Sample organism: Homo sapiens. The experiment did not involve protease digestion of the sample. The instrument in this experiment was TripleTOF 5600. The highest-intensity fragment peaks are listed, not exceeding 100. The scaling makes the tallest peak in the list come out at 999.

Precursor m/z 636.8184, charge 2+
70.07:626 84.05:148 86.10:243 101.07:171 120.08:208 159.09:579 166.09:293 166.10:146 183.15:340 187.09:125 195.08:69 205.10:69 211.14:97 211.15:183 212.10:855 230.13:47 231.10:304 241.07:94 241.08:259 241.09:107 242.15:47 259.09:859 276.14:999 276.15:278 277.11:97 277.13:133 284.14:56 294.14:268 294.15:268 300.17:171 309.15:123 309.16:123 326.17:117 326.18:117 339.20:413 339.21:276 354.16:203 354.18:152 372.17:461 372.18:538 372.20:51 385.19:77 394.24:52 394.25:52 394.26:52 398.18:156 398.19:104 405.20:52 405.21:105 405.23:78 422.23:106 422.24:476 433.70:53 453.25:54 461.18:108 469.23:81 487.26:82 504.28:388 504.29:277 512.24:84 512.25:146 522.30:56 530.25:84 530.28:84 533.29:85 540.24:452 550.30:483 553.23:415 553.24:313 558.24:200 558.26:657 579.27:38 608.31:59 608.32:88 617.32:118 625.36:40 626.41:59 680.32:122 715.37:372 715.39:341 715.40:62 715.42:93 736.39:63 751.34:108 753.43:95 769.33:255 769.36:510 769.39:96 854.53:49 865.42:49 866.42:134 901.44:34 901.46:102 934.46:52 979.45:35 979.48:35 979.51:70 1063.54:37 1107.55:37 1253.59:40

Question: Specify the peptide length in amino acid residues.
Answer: 10 residues long.

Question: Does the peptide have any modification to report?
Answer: No, none.

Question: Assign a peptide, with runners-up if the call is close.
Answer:
1. EELWPNPLQF: 99%

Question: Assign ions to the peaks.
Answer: 276.14 (y2-H2O); 259.09 (b2); 558.26 (b4); 70.07 (imm(P)); 159.09 (imm(W)); 372.18 (b3); 769.36 (b6); 550.30 (int PNPLQ); 422.24 (int PNPL); 540.24 (b4-H2O); 339.20 (int PLQ); 504.28 (y4); 715.37 (y6); 231.10 (a2); 166.09 (y1); 294.14 (y2); 241.08 (b2-H2O); 120.08 (imm(F)); 354.16 (b3-H2O); 101.07 (imm(Q)); 398.18 (int WPN); 84.05 (imm(E-H2O)); 866.42 (b7); 277.13 (y2-H2O+i); 309.16 (int PNP); 751.34 (b6-H2O); 901.46 (y7); 487.26 (y4-NH3); 453.25 (int NPLQ); 1107.55 (b9); 979.48 (b8)

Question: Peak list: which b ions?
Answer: b2, b3, b4, b6, b7, b8 and b9.

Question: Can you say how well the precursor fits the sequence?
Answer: m/z (calc) = 636.8166; error = +2.8 ppm.

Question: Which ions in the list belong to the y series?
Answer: y1, y2, y4, y6 and y7.